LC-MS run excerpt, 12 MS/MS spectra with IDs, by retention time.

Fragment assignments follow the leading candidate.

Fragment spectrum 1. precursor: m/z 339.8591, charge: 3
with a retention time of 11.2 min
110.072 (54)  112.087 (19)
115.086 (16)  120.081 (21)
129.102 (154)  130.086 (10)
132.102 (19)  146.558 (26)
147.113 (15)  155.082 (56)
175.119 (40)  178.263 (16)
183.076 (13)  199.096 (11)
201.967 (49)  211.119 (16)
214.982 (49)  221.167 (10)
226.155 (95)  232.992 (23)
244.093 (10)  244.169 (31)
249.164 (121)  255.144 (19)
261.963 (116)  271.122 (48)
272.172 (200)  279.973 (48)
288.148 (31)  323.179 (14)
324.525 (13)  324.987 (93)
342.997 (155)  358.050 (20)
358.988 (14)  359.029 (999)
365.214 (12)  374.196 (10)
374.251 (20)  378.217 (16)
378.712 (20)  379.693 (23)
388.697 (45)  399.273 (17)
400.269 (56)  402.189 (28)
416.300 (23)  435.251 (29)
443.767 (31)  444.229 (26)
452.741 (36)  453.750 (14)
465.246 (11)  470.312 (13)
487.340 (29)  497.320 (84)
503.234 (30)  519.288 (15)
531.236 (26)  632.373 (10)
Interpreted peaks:
132.102 y1 +L
416.300 y3 +RK
487.340 y4 +A
244.169 y4++
443.767 y7++ +RNE
288.148 b2 +MR
402.189 b3 +N
531.236 b4 +E
379.693 b6++ +AR
399.273 y3-NH3
470.312 y4-NH3
435.251 y7-NH3++
271.122 b2-NH3
374.196 a3
112.087 Imm-R-NH3
Proposed peptide: MRNEARKL, probability 0.90

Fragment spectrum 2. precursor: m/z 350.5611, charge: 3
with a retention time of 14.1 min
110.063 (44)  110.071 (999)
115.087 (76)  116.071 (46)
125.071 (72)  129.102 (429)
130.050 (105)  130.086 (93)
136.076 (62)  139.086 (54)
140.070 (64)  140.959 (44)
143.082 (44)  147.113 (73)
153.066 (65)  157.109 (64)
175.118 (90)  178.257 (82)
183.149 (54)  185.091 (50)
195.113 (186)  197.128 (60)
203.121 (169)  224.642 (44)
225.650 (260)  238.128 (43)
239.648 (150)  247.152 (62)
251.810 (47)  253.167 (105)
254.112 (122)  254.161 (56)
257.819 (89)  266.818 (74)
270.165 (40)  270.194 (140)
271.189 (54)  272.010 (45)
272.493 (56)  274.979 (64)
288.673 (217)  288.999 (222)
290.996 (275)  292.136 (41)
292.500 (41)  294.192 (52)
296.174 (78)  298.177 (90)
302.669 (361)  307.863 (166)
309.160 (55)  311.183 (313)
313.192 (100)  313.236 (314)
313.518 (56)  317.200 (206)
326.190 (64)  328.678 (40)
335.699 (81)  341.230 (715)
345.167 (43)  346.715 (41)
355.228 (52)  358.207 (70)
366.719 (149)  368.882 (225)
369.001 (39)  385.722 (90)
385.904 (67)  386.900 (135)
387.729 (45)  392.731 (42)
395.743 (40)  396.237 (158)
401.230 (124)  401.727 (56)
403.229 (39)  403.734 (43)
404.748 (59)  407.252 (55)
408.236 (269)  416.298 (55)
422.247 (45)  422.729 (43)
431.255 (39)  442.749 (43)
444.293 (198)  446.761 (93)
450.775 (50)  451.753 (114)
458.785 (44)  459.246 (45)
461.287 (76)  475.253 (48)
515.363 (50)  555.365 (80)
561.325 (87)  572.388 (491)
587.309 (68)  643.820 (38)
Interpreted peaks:
147.113 y1 +K
416.298 y3 +RL
515.363 y4 +V
572.388 y5 +G
355.228 y6++ +H
270.194 b2 +RL
341.230 b3 +A
239.648 b4++ +H
395.743 b7++ +GVR
129.102 y1-H2O
130.086 y1-NH3
555.365 y5-NH3
346.715 y6-NH3++
253.167 b2-NH3
313.236 a3
110.071 Imm-H
Proposed peptide: RLAHGVRLK, probability 0.99

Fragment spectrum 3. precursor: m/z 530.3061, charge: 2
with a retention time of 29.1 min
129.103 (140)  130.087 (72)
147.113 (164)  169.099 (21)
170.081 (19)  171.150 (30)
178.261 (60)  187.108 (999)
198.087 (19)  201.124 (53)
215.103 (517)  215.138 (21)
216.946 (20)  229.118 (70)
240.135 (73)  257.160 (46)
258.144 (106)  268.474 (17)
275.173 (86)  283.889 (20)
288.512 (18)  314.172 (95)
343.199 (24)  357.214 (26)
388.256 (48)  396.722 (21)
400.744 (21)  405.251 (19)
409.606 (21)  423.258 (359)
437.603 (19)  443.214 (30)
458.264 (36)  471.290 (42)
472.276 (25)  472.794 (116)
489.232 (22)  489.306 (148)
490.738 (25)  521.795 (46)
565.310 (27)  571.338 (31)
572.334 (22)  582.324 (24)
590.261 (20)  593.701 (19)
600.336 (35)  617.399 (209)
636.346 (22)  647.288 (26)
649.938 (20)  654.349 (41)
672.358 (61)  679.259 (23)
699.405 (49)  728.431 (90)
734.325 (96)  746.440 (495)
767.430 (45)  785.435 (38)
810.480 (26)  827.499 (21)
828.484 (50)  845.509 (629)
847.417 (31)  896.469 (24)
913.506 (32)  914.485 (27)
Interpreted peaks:
147.113 y1 +K
275.173 y2 +Q
388.256 y3 +I
489.306 y4 +T
617.399 y5 +K
746.440 y6 +E
845.509 y7 +V
423.258 y7++
472.794 y8++ +V
215.103 b2 +DV
314.172 b3 +V
443.214 b4 +E
672.358 b6 +KT
785.435 b7 +I
913.506 b8 +Q
129.103 y1-H2O
130.087 y1-NH3
257.160 y2-H2O
258.144 y2-NH3
471.290 y4-H2O
472.276 y4-NH3
728.431 y6-H2O
827.499 y7-H2O
828.484 y7-NH3
654.349 b6-H2O
767.430 b7-H2O
896.469 b8-NH3
187.108 a2
521.795 prec-NH3++
201.124 internal VE-CO
215.138 internal TI
229.118 internal VE
343.199 internal TIQ
357.214 internal VEK
458.264 internal VEKT
Proposed peptide: DVVEKTIQK, probability 0.99

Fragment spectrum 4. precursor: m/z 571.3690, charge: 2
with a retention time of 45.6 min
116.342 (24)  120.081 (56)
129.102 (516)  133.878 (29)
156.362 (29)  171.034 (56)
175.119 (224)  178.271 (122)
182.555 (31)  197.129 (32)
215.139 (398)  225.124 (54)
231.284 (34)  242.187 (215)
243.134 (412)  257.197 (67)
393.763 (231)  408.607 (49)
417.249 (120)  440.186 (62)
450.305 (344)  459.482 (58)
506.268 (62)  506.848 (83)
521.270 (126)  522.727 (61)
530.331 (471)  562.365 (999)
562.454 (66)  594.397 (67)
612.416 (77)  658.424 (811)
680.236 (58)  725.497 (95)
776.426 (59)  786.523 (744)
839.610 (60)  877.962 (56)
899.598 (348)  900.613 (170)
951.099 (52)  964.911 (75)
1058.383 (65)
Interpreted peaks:
175.119 y1 +R
417.249 y3 +IE
530.331 y4 +L
658.424 y5 +K
786.523 y6 +K
393.763 y6++
899.598 y7 +I
450.305 y7++
506.848 y8++ +I
243.134 b2 +EI
612.416 b5 +IKK
725.497 b6 +L
225.124 b2-H2O
594.397 b5-H2O
215.139 a2
562.365 prec-H2O++
242.187 internal IK
257.197 internal KK
Proposed peptide: EIIKKLIER, probability 0.99

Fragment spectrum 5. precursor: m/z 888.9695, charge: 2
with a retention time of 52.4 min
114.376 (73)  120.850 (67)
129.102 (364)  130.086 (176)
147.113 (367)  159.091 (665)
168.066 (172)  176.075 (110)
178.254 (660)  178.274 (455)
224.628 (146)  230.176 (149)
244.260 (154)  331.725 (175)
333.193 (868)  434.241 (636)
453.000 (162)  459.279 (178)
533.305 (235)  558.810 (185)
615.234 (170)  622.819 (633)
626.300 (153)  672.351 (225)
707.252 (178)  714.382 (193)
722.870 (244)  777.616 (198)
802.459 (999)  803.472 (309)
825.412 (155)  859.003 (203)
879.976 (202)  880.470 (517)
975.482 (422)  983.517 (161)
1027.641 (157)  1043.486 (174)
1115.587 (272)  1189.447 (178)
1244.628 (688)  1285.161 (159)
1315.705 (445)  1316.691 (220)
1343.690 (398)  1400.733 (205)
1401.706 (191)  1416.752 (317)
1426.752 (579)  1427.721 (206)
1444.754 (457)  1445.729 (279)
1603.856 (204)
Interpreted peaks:
147.113 y1 +K
333.193 y2 +W
434.241 y3 +T
533.305 y4 +V
975.482 y8
802.459 b6
1115.587 b9 +PSE
1244.628 b10 +E
622.819 b10++
1343.690 b11 +V
672.351 b11++
1444.754 b12 +T
722.870 b12++
129.102 y1-H2O
130.086 y1-NH3
1426.752 b12-H2O
1427.721 b12-NH3
1315.705 a11
1416.752 a12
879.976 prec-H2O++
159.091 Imm-W
Proposed peptide: FKRELQPSEEVTWK, probability 0.90

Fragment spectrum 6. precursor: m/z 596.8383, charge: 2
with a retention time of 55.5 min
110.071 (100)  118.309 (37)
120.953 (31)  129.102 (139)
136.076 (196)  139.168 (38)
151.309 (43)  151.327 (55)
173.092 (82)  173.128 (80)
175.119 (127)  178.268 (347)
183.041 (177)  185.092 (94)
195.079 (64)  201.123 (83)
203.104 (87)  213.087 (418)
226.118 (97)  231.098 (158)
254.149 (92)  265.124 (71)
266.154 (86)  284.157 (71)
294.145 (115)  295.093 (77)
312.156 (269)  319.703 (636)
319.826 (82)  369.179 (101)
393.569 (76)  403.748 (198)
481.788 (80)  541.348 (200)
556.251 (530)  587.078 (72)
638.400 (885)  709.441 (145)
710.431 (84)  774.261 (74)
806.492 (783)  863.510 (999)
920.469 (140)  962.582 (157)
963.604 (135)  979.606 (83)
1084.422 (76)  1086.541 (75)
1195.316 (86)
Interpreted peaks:
175.119 y1 +R
541.348 y5
638.400 y6 +P
319.703 y6++
709.441 y7 +A
806.492 y8 +P
403.748 y8++
863.510 y9 +G
962.582 y10 +V
481.788 y10++
231.098 b2 +ET
213.087 b2-H2O
312.156 b3-H2O
369.179 b4-H2O
203.104 a2
173.128 internal TV-CO
201.123 internal TV
226.118 internal GPA
254.149 internal VGP
Proposed peptide: ETVGPAPPGVLR, probability 0.99

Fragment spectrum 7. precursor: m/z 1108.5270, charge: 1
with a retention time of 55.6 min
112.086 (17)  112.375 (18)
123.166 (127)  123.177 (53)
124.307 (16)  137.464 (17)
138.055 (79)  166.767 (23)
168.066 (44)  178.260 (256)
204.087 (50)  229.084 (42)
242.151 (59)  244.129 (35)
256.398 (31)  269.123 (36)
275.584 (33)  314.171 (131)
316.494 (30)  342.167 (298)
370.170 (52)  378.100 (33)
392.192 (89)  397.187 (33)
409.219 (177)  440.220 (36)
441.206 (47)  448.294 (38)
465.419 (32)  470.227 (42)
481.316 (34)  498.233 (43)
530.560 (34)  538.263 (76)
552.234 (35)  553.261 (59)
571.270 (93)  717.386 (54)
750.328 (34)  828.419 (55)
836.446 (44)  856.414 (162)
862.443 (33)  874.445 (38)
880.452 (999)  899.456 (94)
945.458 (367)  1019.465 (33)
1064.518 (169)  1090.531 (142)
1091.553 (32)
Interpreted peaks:
409.219 y3 +RAY
538.263 y4 +E
880.452 y7 +IQT
229.084 b2 +[Acetyl]-AD
342.167 b3 +I
470.227 b4 +Q
571.270 b5 +T
856.414 b7 +ER
862.443 y7-H2O
553.261 b5-H2O
314.171 a3
828.419 a7
1090.531 prec-H2O
242.151 internal IQ
112.086 Imm-R-NH3
Proposed peptide: [Acetyl]-ADIQTERAY, probability 0.99

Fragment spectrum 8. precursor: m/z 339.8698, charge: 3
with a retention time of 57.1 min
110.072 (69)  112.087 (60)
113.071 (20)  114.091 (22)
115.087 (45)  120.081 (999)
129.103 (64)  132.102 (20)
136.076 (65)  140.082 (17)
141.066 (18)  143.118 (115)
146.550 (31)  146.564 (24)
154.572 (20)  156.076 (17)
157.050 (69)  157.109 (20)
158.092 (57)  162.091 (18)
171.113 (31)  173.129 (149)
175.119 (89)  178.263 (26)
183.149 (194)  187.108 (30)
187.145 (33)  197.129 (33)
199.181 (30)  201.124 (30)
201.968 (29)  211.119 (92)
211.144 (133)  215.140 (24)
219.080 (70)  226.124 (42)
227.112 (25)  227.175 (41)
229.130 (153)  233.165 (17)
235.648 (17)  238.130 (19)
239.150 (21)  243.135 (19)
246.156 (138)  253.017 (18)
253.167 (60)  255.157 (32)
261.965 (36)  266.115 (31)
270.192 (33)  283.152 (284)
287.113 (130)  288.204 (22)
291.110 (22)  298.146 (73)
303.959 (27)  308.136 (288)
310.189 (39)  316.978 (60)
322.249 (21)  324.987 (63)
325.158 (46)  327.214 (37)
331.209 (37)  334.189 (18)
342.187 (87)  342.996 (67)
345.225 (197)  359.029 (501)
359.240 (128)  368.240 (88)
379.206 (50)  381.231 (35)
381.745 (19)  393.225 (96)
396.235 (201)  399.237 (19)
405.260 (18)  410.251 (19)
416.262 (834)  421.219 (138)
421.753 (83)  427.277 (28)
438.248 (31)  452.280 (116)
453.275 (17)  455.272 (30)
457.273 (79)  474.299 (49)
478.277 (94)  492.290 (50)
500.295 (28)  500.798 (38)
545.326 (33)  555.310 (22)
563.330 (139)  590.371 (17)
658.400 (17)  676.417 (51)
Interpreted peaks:
246.156 y2 +RA
359.240 y3 +I
416.262 y4 +G
563.330 y5 +F
676.417 y6 +L
452.280 y8++ +AR
342.187 b3 +NAR
455.272 b4 +L
229.130 y2-NH3
399.237 y4-NH3
325.158 b3-NH3
438.248 b4-NH3
158.092 a2
427.277 a4
327.214 internal GIR
112.087 Imm-R-NH3
120.081 Imm-F
Proposed peptide: NARLFGIRA, probability 0.99

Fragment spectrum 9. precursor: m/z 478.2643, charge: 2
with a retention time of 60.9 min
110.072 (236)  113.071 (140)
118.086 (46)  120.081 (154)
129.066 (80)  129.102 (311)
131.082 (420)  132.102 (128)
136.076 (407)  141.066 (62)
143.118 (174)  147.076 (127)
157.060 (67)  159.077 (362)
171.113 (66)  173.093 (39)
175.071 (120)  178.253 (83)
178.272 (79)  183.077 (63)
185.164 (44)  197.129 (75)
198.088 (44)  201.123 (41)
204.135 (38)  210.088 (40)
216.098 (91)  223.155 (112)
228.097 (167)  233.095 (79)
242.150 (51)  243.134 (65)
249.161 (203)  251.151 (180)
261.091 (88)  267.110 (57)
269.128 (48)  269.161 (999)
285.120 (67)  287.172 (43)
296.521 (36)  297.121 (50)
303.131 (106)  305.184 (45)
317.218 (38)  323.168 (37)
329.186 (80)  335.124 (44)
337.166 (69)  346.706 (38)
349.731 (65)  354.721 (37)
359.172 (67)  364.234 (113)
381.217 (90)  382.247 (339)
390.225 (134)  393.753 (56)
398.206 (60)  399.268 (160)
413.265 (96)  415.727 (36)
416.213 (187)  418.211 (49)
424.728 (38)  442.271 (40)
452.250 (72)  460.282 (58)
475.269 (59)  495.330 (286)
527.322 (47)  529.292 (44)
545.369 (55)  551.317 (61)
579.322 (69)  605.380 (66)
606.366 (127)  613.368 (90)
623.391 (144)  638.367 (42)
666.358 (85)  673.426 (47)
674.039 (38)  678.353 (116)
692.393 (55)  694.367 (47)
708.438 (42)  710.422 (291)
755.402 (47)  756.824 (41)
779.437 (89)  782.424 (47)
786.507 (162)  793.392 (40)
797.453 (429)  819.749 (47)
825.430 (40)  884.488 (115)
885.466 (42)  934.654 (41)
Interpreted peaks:
132.102 y1 +I
269.161 y2 +H
382.247 y3 +I
495.330 y4 +I
623.391 y5 +Q
710.422 y6 +S
797.453 y7 +S
884.488 y8 +S
159.077 b2 +AS
251.151 y2-H2O
364.234 y3-H2O
606.366 y5-NH3
346.706 y6-H2O++
779.437 y7-H2O
390.225 y7-H2O++
141.066 b2-H2O
228.097 b3-H2O
131.082 a2
147.076 internal SS-CO
157.060 internal SS-H2O
175.071 internal SS
198.088 internal SQ-H2O
216.098 internal SQ
242.150 internal QI
285.120 internal SSQ-H2O
303.131 internal SSQ
416.213 internal SSQI
110.072 Imm-H
Proposed peptide: ASSSQIIHI, probability 0.99

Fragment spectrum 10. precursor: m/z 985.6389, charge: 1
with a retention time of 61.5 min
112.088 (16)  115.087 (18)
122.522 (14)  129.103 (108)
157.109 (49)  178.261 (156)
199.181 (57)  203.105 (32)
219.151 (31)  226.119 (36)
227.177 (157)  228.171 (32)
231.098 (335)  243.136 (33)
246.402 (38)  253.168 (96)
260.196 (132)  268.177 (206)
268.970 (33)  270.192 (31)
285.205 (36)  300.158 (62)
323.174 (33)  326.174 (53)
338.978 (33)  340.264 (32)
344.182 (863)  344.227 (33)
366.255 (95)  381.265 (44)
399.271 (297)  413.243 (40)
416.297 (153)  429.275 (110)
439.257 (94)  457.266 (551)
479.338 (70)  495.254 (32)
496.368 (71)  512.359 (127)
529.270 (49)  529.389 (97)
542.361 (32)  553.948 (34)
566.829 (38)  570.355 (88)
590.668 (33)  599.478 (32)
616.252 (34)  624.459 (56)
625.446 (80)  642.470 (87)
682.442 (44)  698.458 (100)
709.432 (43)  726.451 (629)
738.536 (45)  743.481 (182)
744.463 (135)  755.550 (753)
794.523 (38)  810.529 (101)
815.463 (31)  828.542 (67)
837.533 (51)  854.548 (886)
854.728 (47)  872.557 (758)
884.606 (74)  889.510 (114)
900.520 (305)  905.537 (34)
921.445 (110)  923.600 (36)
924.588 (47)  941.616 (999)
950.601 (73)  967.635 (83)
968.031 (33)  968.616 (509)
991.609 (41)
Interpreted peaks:
260.196 y2 +KL
416.297 y3 +R
529.389 y4 +I
642.470 y5 +L
755.550 y6 +L
884.606 y7 +E
231.098 b2 +TE
344.182 b3 +L
457.266 b4 +L
570.355 b5 +I
726.451 b6 +R
854.548 b7 +K
512.359 y4-NH3
625.446 y5-NH3
439.257 b4-H2O
709.432 b6-NH3
203.105 a2
698.458 a6
967.635 prec-H2O
968.616 prec-NH3
199.181 internal LL-CO
227.177 internal LL
243.136 internal EL
270.192 internal IR
285.205 internal RK
112.088 Imm-R-NH3
Proposed peptide: TELLIRKL, probability 0.99

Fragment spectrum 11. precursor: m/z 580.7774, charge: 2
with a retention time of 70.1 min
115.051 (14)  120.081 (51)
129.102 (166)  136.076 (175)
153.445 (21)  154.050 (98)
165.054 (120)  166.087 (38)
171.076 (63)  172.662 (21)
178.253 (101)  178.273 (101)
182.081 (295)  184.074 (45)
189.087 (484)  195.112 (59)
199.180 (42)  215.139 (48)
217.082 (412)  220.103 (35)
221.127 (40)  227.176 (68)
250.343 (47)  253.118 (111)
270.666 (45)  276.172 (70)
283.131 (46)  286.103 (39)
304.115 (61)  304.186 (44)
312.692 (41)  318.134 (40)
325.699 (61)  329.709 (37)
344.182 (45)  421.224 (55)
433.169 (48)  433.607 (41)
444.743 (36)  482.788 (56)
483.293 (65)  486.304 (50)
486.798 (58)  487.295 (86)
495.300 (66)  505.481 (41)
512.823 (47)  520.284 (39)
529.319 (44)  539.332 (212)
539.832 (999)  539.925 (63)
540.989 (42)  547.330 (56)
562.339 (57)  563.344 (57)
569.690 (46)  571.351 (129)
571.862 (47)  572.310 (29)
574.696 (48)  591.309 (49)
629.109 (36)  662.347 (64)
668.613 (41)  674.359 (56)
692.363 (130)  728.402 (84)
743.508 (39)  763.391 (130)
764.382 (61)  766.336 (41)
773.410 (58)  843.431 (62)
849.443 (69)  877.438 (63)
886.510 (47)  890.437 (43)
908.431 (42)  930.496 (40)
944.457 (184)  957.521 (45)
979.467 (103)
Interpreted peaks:
182.081 y1 +Y
253.118 y2 +A
728.402 y6
843.431 y7 +D
944.457 y8 +T
217.082 b2 +SE
318.134 b3 +T
908.431 b8
979.467 b9 +A
890.437 b8-H2O
189.087 a2
286.103 internal TDS-H2O
304.115 internal TDS
120.081 Imm-F
136.076 Imm-Y
Proposed peptide: SETDSFKLAY, probability 0.99

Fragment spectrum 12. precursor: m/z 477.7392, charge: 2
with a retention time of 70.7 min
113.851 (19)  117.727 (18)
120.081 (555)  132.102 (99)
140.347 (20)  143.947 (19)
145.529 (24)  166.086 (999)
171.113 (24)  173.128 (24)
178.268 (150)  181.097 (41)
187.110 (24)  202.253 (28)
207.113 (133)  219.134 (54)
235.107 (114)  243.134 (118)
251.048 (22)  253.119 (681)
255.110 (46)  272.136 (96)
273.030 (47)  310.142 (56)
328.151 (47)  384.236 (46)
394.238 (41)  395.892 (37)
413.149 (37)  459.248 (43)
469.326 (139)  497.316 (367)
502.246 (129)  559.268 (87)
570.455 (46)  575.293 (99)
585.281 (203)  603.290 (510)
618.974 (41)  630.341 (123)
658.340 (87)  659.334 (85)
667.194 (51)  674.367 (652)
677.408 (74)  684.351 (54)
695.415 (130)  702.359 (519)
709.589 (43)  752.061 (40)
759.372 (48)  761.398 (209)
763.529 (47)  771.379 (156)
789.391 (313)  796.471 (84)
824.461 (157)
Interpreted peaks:
166.086 y1 +F
253.119 y2 +S
272.136 b2 +DR
502.246 b4 +VM
603.290 b5 +T
702.359 b6 +V
789.391 b7 +S
235.107 y2-H2O
255.110 b2-NH3
585.281 b5-H2O
684.351 b6-H2O
771.379 b7-H2O
575.293 a5
674.367 a6
761.398 a7
187.110 internal VS
120.081 Imm-F
Proposed peptide: DRVMTVSF, probability 0.98

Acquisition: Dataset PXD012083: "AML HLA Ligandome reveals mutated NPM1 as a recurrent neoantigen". Sampled organism(s): Homo sapiens. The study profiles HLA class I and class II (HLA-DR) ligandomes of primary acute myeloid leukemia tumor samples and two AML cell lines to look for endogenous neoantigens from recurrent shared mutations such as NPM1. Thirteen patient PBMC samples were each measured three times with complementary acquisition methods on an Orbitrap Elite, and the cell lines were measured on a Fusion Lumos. Conditions of this sample: clinical group: acute myeloid leukemia; extract: HLA-bound peptides (immunoprecipitation). Enzyme: none (no digestion step). The fragments were produced by HCD.